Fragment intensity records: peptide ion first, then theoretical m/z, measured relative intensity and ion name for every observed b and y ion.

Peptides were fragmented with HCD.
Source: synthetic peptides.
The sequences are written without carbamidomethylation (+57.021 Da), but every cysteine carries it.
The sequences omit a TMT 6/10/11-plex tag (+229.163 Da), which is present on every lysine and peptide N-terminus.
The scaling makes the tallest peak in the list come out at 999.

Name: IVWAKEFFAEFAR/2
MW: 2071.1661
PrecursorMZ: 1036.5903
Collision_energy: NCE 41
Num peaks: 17
175.119 300 y1
246.156 70 y2
343.254 999 b1
393.224 240 y3
442.323 500 b2
522.267 70 y4
628.402 240 b3
666.908 110 b7^2+
699.439 200 b4
775.960 120 b9^2+
815.933 110 y11^2+
840.482 70 b10^2+
865.467 60 y12^2+
887.441 190 y7
1016.484 80 y8
1373.741 70 y9
1444.779 70 y10

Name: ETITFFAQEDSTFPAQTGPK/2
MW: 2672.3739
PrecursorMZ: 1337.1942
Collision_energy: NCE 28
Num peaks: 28
359.213 100 b1
376.276 50 y1
460.260 90 b2
473.328 210 y2
530.350 370 y3
573.345 240 b3
631.398 310 y4
674.392 210 b4
759.456 130 y5
821.461 250 b5
830.493 40 y6
927.546 999 y7
968.529 290 b6
1039.566 230 b7
1074.615 200 y8
1167.625 140 b8
1175.662 80 y9
1262.694 370 y10
1296.667 150 b9
1377.721 160 y11
1411.694 320 b10
1498.726 50 b11
1506.764 120 y12
1599.774 70 b12
1634.822 60 y13
1705.859 70 y14
1746.842 130 b13
1852.928 30 y15

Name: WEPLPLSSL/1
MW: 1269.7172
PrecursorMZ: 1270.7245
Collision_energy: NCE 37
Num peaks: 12
219.134 30 y2
306.166 30 y3
416.250 579 b1
516.303 180 y5
545.292 999 b2
629.387 20 y6
642.345 430 b3
726.440 20 y7
755.429 300 b4
852.482 20 b5
965.566 30 b6
1052.598 20 b7

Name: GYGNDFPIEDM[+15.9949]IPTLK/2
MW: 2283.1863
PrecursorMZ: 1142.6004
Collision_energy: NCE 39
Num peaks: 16
287.192 160 b1
376.276 549 y1
450.255 140 b2
489.360 240 y2
507.276 70 b3
590.407 60 y3
621.319 120 b4
687.460 989 y4
736.346 999 b5
800.544 60 y5
883.415 320 b6
947.580 10 y6
980.468 40 b7
1093.552 40 b8
1222.594 30 b9
1337.621 70 b10

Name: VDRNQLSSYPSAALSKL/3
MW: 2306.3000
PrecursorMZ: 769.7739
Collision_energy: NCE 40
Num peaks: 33
300.687 90 b3^2+
329.239 110 b1
357.708 210 b4^2+
421.738 200 b5^2+
444.266 260 b2
478.280 130 b6^2+
489.360 400 y2
521.796 340 b7^2+
565.312 619 b8^2+
576.392 999 y3
600.367 60 b3
646.843 380 b9^2+
689.476 460 y4
695.370 110 b10^2+
714.410 60 b4
738.886 280 b11^2+
760.513 340 y5
774.404 190 b12^2+
797.456 50 y13^2+
809.923 130 b13^2+
831.550 220 y6
842.468 40 b5
918.582 270 y7
932.528 30 y15^2+
955.552 40 b6
1015.635 410 y8
1042.584 50 b7
1129.616 140 b8
1178.698 20 y9
1292.680 110 b9
1352.762 20 y11
1547.802 10 b12
1618.839 20 b13

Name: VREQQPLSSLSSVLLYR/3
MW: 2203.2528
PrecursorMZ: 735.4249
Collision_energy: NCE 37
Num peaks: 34
175.119 659 y1
243.174 60 b2^2+
307.695 140 b3^2+
329.239 130 b1
338.182 110 y2
371.724 390 b4^2+
435.753 859 b5^2+
451.266 150 y3
484.280 999 b6^2+
540.822 729 b7^2+
564.350 280 y4
584.338 519 b8^2+
614.382 180 b3
619.361 240 y11^2+
627.854 509 b9^2+
663.419 150 y5
667.888 80 y12^2+
684.396 310 b10^2+
727.912 420 b11^2+
742.441 120 b4
750.451 360 y6
771.428 519 b12^2+
820.962 410 b13^2+
837.483 849 y7
870.500 380 b5
877.504 310 b14^2+
934.046 50 b15^2+
950.567 290 y8
1015.578 90 b16^2+
1037.599 390 y9
1124.631 719 y10
1237.715 120 y11
1254.700 50 b9
1334.768 300 y12

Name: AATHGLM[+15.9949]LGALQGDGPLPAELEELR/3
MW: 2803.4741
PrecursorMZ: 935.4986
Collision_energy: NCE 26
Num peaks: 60
175.119 60 y1
288.203 60 y2
334.190 40 b5^2+
390.732 60 b6^2+
417.246 50 y3
464.250 280 b7^2+
473.292 20 b3
478.756 70 y8^2+
520.792 220 b8^2+
535.298 20 y9^2+
546.288 60 y4
549.302 350 b9^2+
583.824 40 y10^2+
584.821 999 b10^2+
610.351 90 b4
612.335 30 y11^2+
641.363 639 b11^2+
659.372 80 y5
667.372 20 b5
698.359 40 y13^2+
705.392 739 b12^2+
733.903 200 b13^2+
762.389 80 y14^2+
780.457 80 b6
788.415 80 y6
791.416 529 b14^2+
818.931 50 y15^2+
819.927 380 b15^2+
854.449 20 y16^2+
859.452 40 y7
868.454 70 b16^2+
882.960 20 y17^2+
924.996 420 b17^2+
927.492 60 b7
939.502 30 y18^2+
956.505 659 y8
1009.041 40 b19^2+
1013.020 10 y19^2+
1040.576 50 b8
1069.589 30 y9
1073.562 50 b20^2+
1097.598 30 b9
1098.073 10 y21^2+
1130.104 30 b21^2+
1166.642 230 y10
1168.635 80 b10
1194.625 30 b22^2+
1223.663 360 y11
1259.146 30 b23^2+
1281.719 70 b11
1315.688 30 b24^2+
1338.690 110 y12
1395.711 450 y13
1409.777 30 b12
1523.770 190 y14
1581.826 20 b14
1636.854 70 y15
1638.847 20 b15
1707.891 20 y16
1764.913 30 y17